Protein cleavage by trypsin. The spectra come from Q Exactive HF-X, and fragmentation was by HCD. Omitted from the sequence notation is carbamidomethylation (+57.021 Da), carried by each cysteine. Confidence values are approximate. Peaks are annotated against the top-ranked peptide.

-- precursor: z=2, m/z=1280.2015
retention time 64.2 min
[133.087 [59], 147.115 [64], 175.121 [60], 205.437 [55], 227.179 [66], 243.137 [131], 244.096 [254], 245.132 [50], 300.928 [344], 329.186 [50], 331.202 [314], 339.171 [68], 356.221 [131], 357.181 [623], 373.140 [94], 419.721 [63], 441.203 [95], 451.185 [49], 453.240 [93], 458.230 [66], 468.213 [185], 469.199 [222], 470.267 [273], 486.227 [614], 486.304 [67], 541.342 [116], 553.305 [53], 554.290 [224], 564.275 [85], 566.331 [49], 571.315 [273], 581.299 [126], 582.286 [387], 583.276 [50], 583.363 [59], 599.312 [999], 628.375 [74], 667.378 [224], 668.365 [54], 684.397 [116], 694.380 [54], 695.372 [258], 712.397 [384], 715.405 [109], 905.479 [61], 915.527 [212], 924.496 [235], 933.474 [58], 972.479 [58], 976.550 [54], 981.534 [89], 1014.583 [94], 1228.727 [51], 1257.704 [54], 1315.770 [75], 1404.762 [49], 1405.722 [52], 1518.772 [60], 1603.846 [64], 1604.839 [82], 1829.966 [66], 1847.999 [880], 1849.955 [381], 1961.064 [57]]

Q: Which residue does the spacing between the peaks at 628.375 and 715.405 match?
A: Between the peaks lies a gap of 87.030, matching serine (S), for which the residue mass is 87.032.

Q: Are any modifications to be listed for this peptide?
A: Negative.

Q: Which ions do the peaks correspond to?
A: 599.312 b5, 357.181 b3, 486.227 b4, 582.286 b5-NH3, 712.397 b6, 331.202 y3, 470.267 NELI internal, 571.315 a5, 695.372 b6-NH3, 244.096 EN internal, 924.496 y18(2+), 469.199 b4-NH3, 915.527 y9, 468.213 b4-H2O, 356.221 ELI internal, 243.137 b2, 581.299 b5-H2O, 684.397 a6, 541.342 y5, 715.405 y7, 373.140 ENE internal, 1604.839 y16 isotope, 1315.770 y13, 628.375 y6, 339.171 b3-H2O, 227.179 LI internal, 1829.966 y18-H2O, 458.230 a4, 1603.846 y16, 147.115 y1, 1961.064 y19, 694.380 b6-H2O, 1228.727 y12, 245.132 PF internal, 329.186 a3

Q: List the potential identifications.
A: LENELIPFGCASTLVSLSSPIPSK 0.90